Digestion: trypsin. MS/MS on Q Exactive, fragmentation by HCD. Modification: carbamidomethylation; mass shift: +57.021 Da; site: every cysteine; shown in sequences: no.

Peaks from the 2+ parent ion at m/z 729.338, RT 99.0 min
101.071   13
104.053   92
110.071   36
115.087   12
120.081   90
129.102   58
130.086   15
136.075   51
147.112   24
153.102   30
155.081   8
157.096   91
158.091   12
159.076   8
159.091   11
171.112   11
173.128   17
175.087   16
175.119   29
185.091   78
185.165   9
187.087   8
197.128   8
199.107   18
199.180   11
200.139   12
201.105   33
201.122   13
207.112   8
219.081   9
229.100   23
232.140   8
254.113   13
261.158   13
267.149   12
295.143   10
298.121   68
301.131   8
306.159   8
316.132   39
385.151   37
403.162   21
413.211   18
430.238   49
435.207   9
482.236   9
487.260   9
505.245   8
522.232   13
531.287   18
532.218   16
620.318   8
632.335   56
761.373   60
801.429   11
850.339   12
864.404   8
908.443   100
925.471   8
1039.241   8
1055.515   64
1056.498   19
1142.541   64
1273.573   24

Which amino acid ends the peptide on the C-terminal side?
Residue: arginine (R).

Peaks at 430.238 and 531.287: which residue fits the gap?
The two peaks differ by 101.049; this matches threonine (T), residue mass 101.048.

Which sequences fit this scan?
SPMSFFETTPTGR 0.99

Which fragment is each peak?
y8 (908.443); immonium M (104.053); a2 (157.096); immonium F (120.081); b2 (185.091); b3-H2O (298.121); y10 (1142.541); y9 (1055.515); y7 (761.373); y6 (632.335); y4 (430.238); b3 (316.132); b4-H2O (385.151); int PM-CO (201.105); y1 (175.119); y11 (1273.573); int PM (229.100); b4 (403.162); int TP (199.107); y5 (531.287); y4-NH3 (413.211); b5-H2O (532.218); y1-NH3 (158.091); int FF-CO (267.149); int TP-CO (171.112); int FF (295.143); int MS (219.081); y2 (232.140); int TG (159.076)

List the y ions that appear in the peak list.
y1, y2, y4, y5, y6, y7, y8, y9, y10 and y11.

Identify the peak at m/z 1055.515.
mz=1055.515; ion=y9; description=the last 9 residues (FFETTPTGR), charge 1+

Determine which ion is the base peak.
Peak at m/z 908.443, assigned y8: the last 8 residues (FETTPTGR), charge 1+.